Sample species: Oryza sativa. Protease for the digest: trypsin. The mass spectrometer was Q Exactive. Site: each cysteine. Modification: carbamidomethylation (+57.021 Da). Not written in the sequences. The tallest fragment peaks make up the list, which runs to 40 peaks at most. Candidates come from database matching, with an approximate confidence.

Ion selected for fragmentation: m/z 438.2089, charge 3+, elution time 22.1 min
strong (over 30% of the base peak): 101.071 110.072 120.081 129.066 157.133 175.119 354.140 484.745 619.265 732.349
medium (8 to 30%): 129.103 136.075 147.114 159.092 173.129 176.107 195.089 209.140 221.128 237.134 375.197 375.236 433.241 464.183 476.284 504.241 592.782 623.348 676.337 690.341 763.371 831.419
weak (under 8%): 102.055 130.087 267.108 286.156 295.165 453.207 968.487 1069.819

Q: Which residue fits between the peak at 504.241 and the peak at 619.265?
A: The match is aspartate (D): gap 115.024, residue mass 115.027.

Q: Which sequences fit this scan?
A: GASEHVLDEAER (prob. 99%)

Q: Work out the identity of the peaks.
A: {"a2": 101.071, "imm E": 102.055, "imm H": 110.072, "b2": 129.066, "y1": 175.119, "HV-CO internal": 209.140, "HV internal": 237.134, "EH internal": 267.108, "y2-H2O": 286.156, "SEH internal": 354.140, "y3": 375.197, "SEHV internal": 453.207, "b5-H2O": 464.183, "y8++": 484.745, "y4": 504.241, "y10++": 592.782, "y5": 619.265, "b7-H2O": 676.337, "y6": 732.349, "y7": 831.419, "y8": 968.487}

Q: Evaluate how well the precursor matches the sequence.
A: The theoretical value, m/z 438.2091, yields a relative error of -0.5 ppm.